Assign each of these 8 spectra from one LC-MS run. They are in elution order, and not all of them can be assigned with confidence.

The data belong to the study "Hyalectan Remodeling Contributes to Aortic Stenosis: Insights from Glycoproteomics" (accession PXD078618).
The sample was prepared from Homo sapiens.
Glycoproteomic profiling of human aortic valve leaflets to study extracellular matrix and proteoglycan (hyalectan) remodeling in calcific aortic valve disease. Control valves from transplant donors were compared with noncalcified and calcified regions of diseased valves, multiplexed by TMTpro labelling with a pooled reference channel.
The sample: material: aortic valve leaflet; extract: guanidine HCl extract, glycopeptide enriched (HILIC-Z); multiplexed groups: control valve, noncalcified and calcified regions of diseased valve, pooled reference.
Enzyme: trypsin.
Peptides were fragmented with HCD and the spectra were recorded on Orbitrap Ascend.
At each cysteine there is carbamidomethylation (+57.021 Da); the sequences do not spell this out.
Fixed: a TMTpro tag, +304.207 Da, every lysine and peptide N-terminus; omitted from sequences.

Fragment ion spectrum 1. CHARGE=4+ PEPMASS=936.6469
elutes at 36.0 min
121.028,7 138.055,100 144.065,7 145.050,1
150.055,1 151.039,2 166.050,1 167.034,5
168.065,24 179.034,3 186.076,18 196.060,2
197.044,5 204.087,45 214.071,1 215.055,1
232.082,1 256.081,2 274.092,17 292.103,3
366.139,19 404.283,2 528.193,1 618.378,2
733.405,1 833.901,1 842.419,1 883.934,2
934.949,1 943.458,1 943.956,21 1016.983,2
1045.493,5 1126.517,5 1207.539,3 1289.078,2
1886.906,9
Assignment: VVDDVSN[+2059.7349]QTSCR, 0.90
Mods: an N-glycan of composition HexNAc4Hex5Fuc1NeuAc1 on N7
Molecular formula: C140[13C]7H244N24[15N]2O83S
Precursor error: +0.5 ppm
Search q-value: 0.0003
Assigned peaks:
b1 404.283
b3 618.378
b4 733.405
HexNAc fragment oxonium 138.055
HexNAc fragment oxonium 144.065
HexNAc-2H2O oxonium 168.065
HexNAc-H2O oxonium 186.076
HexNAc oxonium 204.087
NeuAc-H2O oxonium 274.092
NeuAc oxonium 292.103
HexHexNAc oxonium 366.139
Hex2HexNAc oxonium 528.193
Y0^2 842.419
Y1^2 943.956
Y1+Fuc^2 1016.983
Y2^2 1045.493
Y3^2 1126.517
Y4^2 1207.539
Y1 1886.906

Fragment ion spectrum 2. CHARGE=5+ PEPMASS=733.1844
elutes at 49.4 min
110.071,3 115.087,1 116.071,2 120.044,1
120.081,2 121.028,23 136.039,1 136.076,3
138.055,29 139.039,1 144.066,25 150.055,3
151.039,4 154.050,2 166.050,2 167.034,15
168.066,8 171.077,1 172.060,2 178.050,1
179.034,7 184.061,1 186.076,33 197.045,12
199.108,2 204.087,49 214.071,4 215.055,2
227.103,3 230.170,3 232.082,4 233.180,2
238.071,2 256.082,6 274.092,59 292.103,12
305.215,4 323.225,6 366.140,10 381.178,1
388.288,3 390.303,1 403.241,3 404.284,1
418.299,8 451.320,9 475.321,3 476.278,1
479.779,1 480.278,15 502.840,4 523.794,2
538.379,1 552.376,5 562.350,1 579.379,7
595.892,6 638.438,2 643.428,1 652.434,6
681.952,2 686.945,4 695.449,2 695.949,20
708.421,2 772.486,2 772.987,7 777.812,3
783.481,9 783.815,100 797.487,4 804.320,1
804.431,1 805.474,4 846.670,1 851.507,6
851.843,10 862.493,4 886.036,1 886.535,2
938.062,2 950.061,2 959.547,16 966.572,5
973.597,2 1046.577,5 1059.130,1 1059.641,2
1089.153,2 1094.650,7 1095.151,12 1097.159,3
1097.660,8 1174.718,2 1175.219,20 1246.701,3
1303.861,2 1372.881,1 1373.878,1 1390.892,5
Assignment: IGPKVSLSPGPEQK + O-linked sugar of composition HexNAc2Hex2NeuAc2 (+1312.455 Da) (site open), 0.90
Assigned peaks:
y1 451.320
y2 579.379
y3 708.421
y4 805.474
y4^2 403.241
y5 862.493
y6 959.547
y6^2 480.278
y7 1046.577
y7^2 523.794
y9 1246.701
y12^2 938.062
y13^2 966.572
b1 418.299
b2 475.321
b4^2 502.840
b5^2 552.376
b6^2 595.892
b7 1303.861
b7^2 652.434
b8 1390.892
b8^2 695.949
b10^2 772.987
b12^2 886.036
b13^2 950.061
y2-NH3 562.350
b7-H2O^2 643.428
b8-H2O 1372.881
b8-H2O^2 686.945
a1 390.303
HexNAc fragment oxonium 138.055
HexNAc fragment oxonium 144.066
HexNAc-2H2O oxonium 168.066
HexNAc-H2O oxonium 186.076
HexNAc oxonium 204.087
NeuAc-H2O oxonium 274.092
NeuAc oxonium 292.103
HexHexNAc oxonium 366.140
Y0^3 783.815
Y1^3 851.507
Y0^2 1175.219
int. PE-CO 199.108
int. PE 227.103
int. PGPE 381.178
intact tag 305.215
Y1^3 iso1 851.843
b12^2 iso1 886.535
b8-H2O iso1 1373.878

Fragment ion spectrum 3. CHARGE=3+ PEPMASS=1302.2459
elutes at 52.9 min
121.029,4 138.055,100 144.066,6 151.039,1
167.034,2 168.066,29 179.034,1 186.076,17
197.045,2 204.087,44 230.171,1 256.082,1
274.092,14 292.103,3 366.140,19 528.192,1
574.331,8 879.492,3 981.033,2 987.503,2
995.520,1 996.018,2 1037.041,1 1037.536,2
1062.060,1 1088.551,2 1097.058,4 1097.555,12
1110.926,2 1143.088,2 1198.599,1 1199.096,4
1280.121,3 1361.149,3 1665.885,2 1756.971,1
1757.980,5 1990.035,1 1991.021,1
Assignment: no peptide assigned

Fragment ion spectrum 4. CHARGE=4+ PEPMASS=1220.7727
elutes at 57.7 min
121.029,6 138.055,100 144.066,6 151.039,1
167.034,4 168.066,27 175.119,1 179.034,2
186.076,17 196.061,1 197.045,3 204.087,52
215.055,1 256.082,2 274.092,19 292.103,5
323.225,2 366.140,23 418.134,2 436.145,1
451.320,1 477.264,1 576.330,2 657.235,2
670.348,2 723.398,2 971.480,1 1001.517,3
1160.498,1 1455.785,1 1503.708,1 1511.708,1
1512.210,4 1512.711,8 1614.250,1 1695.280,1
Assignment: no reliable match

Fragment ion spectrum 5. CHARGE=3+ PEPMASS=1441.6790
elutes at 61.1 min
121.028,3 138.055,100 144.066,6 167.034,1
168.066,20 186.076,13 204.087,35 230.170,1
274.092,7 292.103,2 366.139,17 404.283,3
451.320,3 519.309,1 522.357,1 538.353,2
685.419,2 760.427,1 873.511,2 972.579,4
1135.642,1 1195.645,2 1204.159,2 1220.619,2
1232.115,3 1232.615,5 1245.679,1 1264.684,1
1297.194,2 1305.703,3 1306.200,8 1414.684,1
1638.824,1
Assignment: VNQNLVYESGSLN[+1913.6770]FSK as its M+2 isotope, 0.90
Mods: an N-glycan of composition HexNAc4Hex5NeuAc1 on N13
Molecular formula: C168[13C]14H292N28[15N]4O86
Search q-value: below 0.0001
Assigned peaks:
y1 451.320
y2 538.353
y3 685.419
b1 404.283
b4 760.427
b5 873.511
b6 972.579
b7 1135.642
b8 1264.684
HexNAc fragment oxonium 138.055
HexNAc fragment oxonium 144.066
HexNAc-2H2O oxonium 168.066
HexNAc-H2O oxonium 186.076
HexNAc oxonium 204.087
NeuAc-H2O oxonium 274.092
NeuAc oxonium 292.103
HexHexNAc oxonium 366.139
Y0^2 1204.159
Y1^2 1305.703
Y1^2 iso1 1306.200

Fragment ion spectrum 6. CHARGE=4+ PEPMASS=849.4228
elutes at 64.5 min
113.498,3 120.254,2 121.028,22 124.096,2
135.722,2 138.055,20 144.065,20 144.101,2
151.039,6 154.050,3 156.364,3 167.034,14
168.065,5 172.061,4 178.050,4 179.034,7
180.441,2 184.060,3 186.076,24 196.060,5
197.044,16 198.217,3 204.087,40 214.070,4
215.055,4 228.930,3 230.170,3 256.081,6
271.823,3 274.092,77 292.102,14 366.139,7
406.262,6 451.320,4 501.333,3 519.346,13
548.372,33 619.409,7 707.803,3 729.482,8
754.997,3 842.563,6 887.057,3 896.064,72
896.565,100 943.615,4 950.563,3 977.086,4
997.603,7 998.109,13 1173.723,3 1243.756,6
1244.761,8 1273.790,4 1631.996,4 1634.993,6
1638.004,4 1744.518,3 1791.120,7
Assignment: TLPILTTQAPK with O-linked sugar of composition HexNAc2Hex2NeuAc3 (+1603.551 Da); the site is not settled, 0.90
Assigned peaks:
y1 451.320
y2 548.372
y3 619.409
b1 406.262
b2 519.346
b4 729.482
b5 842.563
b6 943.615
b9 1243.756
b2-H2O 501.333
HexNAc fragment oxonium 138.055
HexNAc fragment oxonium 144.065
HexNAc-2H2O oxonium 168.065
HexNAc-H2O oxonium 186.076
HexNAc oxonium 204.087
NeuAc-H2O oxonium 274.092
NeuAc oxonium 292.102
HexHexNAc oxonium 366.139
Y0^2 896.064
Y1^2 997.603
Y0 1791.120
Y0^2 iso1 896.565
Y1^2 iso1 998.109
b9 iso1 1244.761

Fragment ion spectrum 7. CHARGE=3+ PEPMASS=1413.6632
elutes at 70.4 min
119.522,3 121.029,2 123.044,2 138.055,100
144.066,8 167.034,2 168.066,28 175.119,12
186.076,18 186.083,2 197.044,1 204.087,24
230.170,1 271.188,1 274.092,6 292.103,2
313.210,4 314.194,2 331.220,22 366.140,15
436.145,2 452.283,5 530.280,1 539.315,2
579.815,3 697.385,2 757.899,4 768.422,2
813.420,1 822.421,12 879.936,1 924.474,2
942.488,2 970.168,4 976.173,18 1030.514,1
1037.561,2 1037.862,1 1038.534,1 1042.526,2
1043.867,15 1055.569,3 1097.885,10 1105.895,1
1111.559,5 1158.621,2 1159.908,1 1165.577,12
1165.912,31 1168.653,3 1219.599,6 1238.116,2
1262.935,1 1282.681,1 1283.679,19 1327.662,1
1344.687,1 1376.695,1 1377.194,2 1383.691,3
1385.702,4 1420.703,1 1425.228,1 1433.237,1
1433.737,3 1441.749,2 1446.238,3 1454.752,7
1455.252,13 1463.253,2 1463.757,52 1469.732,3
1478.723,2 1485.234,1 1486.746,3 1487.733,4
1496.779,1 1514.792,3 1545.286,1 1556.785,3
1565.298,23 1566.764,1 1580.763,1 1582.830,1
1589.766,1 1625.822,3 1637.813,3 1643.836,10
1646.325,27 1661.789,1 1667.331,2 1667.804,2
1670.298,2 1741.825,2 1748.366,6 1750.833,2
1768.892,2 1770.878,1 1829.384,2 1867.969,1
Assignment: FSGTASSIIDEGLGEVGTVNEIDRR plus O-linked sugar of composition HexNAc2Hex2NeuAc2 (+1312.455 Da), site not determined, 0.90
Assigned peaks:
y1 175.119
y2 331.220
y9^2 530.280
y10 1158.621
y10^2 579.815
y12 1344.687
y14 1514.792
y14^2 757.899
y15 1643.836
y15^2 822.421
y16^2 879.936
y24^2 1238.116
b1 452.283
b2 539.315
b4 697.385
b5 768.422
b7 942.488
b8 1055.569
b9 1168.653
b10 1283.679
b12 1469.732
b13 1582.830
b15 1768.892
b16 1867.969
b24^2 1376.695
y2-H2O 313.210
y2-NH3 314.194
y9-NH3 1042.526
y12-NH3 1327.662
y14-H2O 1496.779
y15-H2O 1625.822
y15-H2O^2 813.420
y16-NH3 1741.825
b7-H2O 924.474
b8-H2O 1037.561
a12 1441.749
HexNAc fragment oxonium 138.055
HexNAc fragment oxonium 144.066
HexNAc-2H2O oxonium 168.066
HexNAc-H2O oxonium 186.076
HexNAc oxonium 204.087
NeuAc-H2O oxonium 274.092
NeuAc oxonium 292.103
HexHexNAc oxonium 366.140
Y0^3 976.173
Y1^3 1043.867
Y0^2 1463.757
Y1^2 1565.298
b24^2 iso1 1377.194

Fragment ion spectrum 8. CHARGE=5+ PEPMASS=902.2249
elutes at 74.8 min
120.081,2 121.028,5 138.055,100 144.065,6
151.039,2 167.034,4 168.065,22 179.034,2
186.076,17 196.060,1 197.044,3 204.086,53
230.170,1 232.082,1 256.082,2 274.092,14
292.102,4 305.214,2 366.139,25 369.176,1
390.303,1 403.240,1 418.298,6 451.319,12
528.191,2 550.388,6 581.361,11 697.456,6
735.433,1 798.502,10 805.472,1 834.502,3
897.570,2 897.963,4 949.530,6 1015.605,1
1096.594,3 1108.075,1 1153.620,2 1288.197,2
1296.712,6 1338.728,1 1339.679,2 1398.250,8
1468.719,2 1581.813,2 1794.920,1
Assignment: IYPGVDFGGEELN[+1913.6770]VTFVK as its M+1 isotope, 0.90
Mods: an N-glycan of composition HexNAc4Hex5NeuAc1 on N13
Molecular formula: C182[13C]14H307N27[15N]4O87
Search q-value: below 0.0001
Assigned peaks:
y1 451.319
y2 550.388
y3 697.456
y4 798.502
y5 897.570
b1 418.298
b2 581.361
b4 735.433
b5 834.502
b6 949.530
b7 1096.594
b8 1153.620
b10 1339.679
b11 1468.719
b12 1581.813
b14 1794.920
a1 390.303
HexNAc fragment oxonium 138.055
HexNAc fragment oxonium 144.065
HexNAc-2H2O oxonium 168.065
HexNAc-H2O oxonium 186.076
HexNAc oxonium 204.086
NeuAc-H2O oxonium 274.092
NeuAc oxonium 292.102
HexHexNAc oxonium 366.139
Hex2HexNAc oxonium 528.191
Y0^2 1296.712
Y1^2 1398.250
int. PGVD 369.176
imm(F) 120.081
intact tag 305.214